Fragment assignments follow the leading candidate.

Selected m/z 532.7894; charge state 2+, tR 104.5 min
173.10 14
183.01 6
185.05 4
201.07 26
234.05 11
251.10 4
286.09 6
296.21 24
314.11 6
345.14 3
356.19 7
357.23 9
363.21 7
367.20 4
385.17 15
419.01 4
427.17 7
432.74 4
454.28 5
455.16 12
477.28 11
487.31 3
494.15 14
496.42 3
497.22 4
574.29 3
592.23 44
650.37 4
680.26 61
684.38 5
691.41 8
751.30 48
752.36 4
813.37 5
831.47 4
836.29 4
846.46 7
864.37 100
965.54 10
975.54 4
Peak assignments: y2 = 234.05; y3 = 363.21; y4 = 494.15; y6 = 680.26; y7 = 751.30; y8 = 864.37; y8++ = 432.74; y9 = 965.54; b2 = 201.07; b3 = 314.11; b4 = 385.17; b8 = 831.47; y3-H2O = 345.14; y8-H2O = 846.46; b2-H2O = 183.01; b3-H2O = 296.21; b4-H2O = 367.20; b5-H2O = 454.28; b5-NH3 = 455.16; b7-H2O = 684.38; b8-H2O = 813.37; a2 = 173.10; a3 = 286.09; a4 = 357.23; y7 isotope = 752.36
Proposed sequence: VTLASVMESK 99%
Modified residues: none
Calculated mass: 1063.5583 Da
Mass error: +5.5 ppm
Explained intensity: 78%
Protein: 4-methyl-5(Beta-hydroxyethyl)-thiazole monophosphate synthesis protein, putative (CGC20_7325, A0A3Q8IHS5)
Position in protein: 30-39
Neutral mass: 1063.564 Da

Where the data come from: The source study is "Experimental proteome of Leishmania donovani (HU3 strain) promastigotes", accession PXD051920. The sample comes from Leishmania donovani. Protease: trypsin. These spectra were measured on LTQ Orbitrap Velos. MS2 resolution: low (0.5 m/z tolerance).